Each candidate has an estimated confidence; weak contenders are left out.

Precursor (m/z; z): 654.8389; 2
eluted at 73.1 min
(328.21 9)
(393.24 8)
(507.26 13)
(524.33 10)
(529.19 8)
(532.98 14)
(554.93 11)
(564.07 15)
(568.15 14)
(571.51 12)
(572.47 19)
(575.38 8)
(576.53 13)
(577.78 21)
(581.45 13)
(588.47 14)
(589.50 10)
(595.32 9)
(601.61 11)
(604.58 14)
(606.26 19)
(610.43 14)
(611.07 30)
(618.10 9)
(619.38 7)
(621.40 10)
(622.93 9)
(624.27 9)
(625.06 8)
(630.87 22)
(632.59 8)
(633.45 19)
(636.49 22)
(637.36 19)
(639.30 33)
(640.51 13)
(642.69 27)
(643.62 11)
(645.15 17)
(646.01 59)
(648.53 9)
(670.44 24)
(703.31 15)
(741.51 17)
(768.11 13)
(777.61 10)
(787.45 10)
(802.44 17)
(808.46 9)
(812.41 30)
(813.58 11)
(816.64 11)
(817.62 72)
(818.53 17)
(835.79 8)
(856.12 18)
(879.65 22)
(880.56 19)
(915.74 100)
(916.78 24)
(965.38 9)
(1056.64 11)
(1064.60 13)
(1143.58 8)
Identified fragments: 568.15 y(5)+, 639.30 y(6)+, 670.44 b(6)+, 741.51 b(7)+, 812.41 b(8)+, 1056.64 b(10)+, 1143.58 b(11)+, 646.01 precursor-H2O++, 813.58 b(8)+ 13C
Match: VKIDTIAADESF, probability 55% or LKVDTIAADESF, probability 30% or something else, probability 15%
More than one peptide fits the precursor and some of the fragments.

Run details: This one is from Homo sapiens. Sample details: method: Orbitrap Fusion Lumos, chymotrypsin digest, CID. Protein cleavage by chymotrypsin. The experiment used CID for fragmentation. Low-resolution MS/MS; allow 0.5 m/z on fragment masses.